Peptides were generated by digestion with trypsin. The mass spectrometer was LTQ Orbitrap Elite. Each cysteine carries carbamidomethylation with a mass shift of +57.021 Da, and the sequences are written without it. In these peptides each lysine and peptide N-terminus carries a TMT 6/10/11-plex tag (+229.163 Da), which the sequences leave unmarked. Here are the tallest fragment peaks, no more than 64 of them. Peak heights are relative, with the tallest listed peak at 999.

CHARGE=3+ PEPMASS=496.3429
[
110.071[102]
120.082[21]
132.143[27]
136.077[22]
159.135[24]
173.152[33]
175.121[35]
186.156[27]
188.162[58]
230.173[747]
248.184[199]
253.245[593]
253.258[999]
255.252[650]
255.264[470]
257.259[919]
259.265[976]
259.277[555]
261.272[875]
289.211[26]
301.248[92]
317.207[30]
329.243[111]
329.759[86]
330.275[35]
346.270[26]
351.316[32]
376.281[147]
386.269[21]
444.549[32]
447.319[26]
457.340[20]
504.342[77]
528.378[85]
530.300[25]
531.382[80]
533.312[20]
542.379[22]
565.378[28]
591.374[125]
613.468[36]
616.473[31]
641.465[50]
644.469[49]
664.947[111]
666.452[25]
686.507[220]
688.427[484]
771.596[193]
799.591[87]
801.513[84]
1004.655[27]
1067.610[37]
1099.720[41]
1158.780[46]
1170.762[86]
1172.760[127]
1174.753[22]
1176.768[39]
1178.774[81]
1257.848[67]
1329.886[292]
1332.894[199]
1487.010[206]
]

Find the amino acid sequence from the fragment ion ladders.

Neutral precursor mass: 1486.007 Da, from m/z 496.3429 at charge 3+.

y ladder from the C-terminus, baseline water + proton = 19.018:
y1 376.281: +357.263 = K(+229.16)
y2 447.319: +71.038 = A
y3 504.342: +57.023 = G
y4 591.374: +87.032 = S
y5 688.427: +97.053 = P
y6 801.513: +113.086 = L/I
y7 1158.780: +357.267 = K(+229.16)
Subtract the last y ion from the whole peptide (MH+): 328.23 = V with the terminal +229.16

Start at 1.007 (a proton) and follow the b series from the N-terminus:
b1 329.243: +328.236 = V with the terminal +229.16
b2 686.507: +357.264 = K(+229.16)
b3 799.591: +113.084 = L/I

The matched peptide reads VKLPSGAK and has a calculated mass of 1485.985 Da. Caveat: nothing in these steps tells L from I.

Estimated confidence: 0.90
Ions assigned: 230.173 = whole tag, 688.427 = y5, 686.507 = b2, 1487.010 = parent, 771.596 = a3, 376.281 = y1, 591.374 = y4, 329.243 = b1, 301.248 = a1, 799.591 = b3, 801.513 = y6, 504.342 = y3, 1158.780 = y7, 447.319 = y2